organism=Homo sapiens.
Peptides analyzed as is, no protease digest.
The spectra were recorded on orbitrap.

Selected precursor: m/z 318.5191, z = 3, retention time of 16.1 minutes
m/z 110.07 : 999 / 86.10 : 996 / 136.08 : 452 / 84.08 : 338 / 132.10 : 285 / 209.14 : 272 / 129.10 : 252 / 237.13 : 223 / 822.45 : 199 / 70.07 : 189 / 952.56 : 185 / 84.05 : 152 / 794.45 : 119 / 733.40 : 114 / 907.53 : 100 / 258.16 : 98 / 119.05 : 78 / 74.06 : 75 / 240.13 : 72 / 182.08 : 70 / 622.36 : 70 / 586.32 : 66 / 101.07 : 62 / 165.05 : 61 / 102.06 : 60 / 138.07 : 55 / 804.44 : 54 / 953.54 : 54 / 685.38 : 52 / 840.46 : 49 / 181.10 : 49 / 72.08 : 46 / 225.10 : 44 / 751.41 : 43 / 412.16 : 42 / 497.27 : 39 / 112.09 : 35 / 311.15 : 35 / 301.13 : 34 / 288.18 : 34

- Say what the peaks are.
  132.10 = y(1) +L, 237.13 = b(2) +HV, 622.36 = b(5) +KEK, 751.41 = b(6) +E, 822.45 = b(7) +A, 733.40 = b(6)-H2O, 804.44 = b(7)-H2O, 209.14 = a(2), 953.54 = prec, 72.08 = immonium V, 84.05 = immonium E-H2O, 84.08 = immonium K-NH3, 86.10 = immonium L/I, 102.06 = immonium E, 110.07 = immonium H

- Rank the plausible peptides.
  HVKEKEAL
Confidence in the match: confident, 98%

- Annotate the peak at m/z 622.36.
  That's b(5) at m/z 622.36, in other words the first 5 residues (HVKEK), charge 1+.

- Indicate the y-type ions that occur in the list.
  y1.